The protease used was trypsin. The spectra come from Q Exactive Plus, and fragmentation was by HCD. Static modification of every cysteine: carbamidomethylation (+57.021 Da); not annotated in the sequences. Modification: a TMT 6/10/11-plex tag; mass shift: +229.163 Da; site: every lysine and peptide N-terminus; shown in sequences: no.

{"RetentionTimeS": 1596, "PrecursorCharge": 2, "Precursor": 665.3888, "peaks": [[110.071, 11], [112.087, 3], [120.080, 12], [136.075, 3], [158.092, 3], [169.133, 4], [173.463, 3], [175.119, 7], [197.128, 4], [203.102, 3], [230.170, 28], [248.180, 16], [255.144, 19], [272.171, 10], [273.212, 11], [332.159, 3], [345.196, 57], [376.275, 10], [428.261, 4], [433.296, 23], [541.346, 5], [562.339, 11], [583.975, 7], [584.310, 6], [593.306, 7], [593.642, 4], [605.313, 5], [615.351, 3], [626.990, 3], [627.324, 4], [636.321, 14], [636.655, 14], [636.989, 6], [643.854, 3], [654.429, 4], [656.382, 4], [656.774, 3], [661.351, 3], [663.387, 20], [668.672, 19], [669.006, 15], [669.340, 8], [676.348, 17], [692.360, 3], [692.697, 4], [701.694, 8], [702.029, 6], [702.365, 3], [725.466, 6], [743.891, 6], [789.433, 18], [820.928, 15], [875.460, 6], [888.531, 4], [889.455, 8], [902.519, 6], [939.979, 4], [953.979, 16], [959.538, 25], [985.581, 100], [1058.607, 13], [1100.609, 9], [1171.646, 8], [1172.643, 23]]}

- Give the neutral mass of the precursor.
  Using (m/z − 1.00728) × 2, the mass is 1328.763 Da.

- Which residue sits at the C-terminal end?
  Arginine, written R.

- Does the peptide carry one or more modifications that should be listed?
  Negative.

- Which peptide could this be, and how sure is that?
  DPYAILGVPR, probability 0.99

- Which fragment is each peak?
  175.119 is y1 +R, 272.171 is y2 +P, 428.261 is y4 +GV, 541.346 is y5 +L, 654.429 is y6 +I, 725.466 is y7 +A, 888.531 is y8 +Y, 985.581 is y9 +P, 345.196 is b1 +D, 605.313 is b3 +PY, 676.348 is b4 +A, 789.433 is b5 +I, 902.519 is b6 +L, 959.538 is b7 +G, 1058.607 is b8 +V, 158.092 is y1-NH3, 255.144 is y2-NH3, 656.382 is precursor-H2O^2, 169.133 is internal VP-CO, 197.128 is internal VP, 332.159 is internal PYA, 615.351 is internal PYAILG, 112.087 is imm R-NH3, 136.075 is imm Y, 230.170 is intact tag

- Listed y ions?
  y1, y2, y4, y5, y6, y7, y8 and y9.